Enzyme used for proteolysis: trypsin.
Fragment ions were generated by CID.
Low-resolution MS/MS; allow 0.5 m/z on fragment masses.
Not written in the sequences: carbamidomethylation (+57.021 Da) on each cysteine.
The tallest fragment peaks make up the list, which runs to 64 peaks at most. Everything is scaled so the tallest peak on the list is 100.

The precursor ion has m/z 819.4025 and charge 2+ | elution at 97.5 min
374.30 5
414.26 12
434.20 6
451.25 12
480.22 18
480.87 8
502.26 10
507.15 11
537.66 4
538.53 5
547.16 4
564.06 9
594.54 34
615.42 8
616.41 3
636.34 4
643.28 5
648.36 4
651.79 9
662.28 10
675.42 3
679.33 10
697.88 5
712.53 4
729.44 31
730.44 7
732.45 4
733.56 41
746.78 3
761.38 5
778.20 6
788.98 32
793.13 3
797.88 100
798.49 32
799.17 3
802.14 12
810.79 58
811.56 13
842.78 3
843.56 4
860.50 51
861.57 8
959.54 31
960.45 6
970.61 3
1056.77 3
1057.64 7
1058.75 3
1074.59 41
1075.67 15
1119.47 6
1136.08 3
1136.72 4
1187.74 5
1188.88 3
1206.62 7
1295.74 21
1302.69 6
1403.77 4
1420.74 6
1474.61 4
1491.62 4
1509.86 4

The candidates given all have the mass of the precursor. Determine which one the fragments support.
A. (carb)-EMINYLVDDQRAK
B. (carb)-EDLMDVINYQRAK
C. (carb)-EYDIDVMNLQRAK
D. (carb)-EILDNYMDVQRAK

C, sequence (carb)-EYDIDVMNLQRAK. The b and y ions that match come to 8 for A, 8 for B, 22 for C and 7 for D.

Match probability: 85%
Labelled peaks: {"374.30": "y3+", "502.26": "y4+", "615.42": "y5+", "729.44": "y6+", "860.50": "y7+", "959.54": "y8+", "480.22": "y8++", "1074.59": "y9+", "1187.74": "y10+", "594.54": "y10++", "1302.69": "y11+", "651.79": "y11++", "733.56": "y12++", "451.25": "b3+", "564.06": "b4+", "679.33": "b5+", "778.20": "b6+", "1420.74": "b11+", "1491.62": "b12+", "843.56": "y7-NH3+", "1057.64": "y9-NH3+", "662.28": "b5-NH3+", "1119.47": "b9-NH3+", "1403.77": "b11-NH3+", "1474.61": "b12-NH3+", "810.79": "precursor-H2O++", "616.41": "y5+ M+1", "730.44": "y6+ M+1", "861.57": "y7+ M+1", "960.45": "y8+ M+1", "1058.75": "y9-NH3+ M+1", "1075.67": "y9+ M+1", "1188.88": "y10+ M+1"}